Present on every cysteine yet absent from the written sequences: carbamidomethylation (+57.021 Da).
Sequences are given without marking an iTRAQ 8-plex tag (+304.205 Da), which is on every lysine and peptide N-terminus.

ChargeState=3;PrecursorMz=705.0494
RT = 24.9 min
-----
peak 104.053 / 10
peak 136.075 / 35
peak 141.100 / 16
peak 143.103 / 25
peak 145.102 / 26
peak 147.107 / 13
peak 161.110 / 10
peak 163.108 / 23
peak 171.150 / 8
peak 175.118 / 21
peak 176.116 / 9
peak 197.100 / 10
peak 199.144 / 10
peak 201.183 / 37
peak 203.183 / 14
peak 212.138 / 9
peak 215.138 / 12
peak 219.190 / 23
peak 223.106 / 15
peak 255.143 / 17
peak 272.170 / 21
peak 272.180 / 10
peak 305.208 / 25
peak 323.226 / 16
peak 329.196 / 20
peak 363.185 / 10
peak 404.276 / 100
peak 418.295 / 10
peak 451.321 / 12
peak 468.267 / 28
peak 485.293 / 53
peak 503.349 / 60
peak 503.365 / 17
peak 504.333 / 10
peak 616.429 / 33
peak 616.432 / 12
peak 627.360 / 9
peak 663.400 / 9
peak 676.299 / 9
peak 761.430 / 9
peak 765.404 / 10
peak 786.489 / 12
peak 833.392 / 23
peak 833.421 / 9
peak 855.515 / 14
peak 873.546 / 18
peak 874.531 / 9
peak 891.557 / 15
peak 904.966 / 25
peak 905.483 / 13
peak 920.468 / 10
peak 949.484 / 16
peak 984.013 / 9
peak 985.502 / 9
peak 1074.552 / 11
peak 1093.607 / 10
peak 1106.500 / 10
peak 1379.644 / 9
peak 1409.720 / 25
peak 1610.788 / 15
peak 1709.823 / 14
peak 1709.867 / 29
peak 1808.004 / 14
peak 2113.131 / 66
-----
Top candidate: VVLTSSMAAVSYDGRPR
Probability: 99%
Modifications: only the fixed ones
Calculated mass: 2112.1304 Da
Precursor mass error: -1.9 ppm
Intensity explained: 45%
Backbone bonds with an ion: 8 of 16
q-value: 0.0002
Organism: Arachis hypogaea
Residues whose order the peaks leave open: T4-A8, V10-D13, G14-R15
Peak annotations: 104.053 Imm-M, 136.075 Imm-Y, 175.118 y1, 215.138 internal LT, 255.143 y2-NH3, 272.170 y2, 404.276 b1, 468.267 y4-NH3, 485.293 y4, 503.349 b2, 616.432 b3, 786.489 b5-H2O, 833.392 y7-NH3, 949.484 y8, 1093.607 b8, 1379.644 y13-NH3, 1610.788 y15, 1709.867 y16, 2113.131 prec

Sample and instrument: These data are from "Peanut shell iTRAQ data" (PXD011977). Species: Arachis hypogaea. Sample details: run type: fraction series; material: shell; extract: high-pH reversed-phase peptide fraction; itraq channels: mixed treatment conditions. The peptides result from digestion with trypsin. Data were collected on TripleTOF 5600.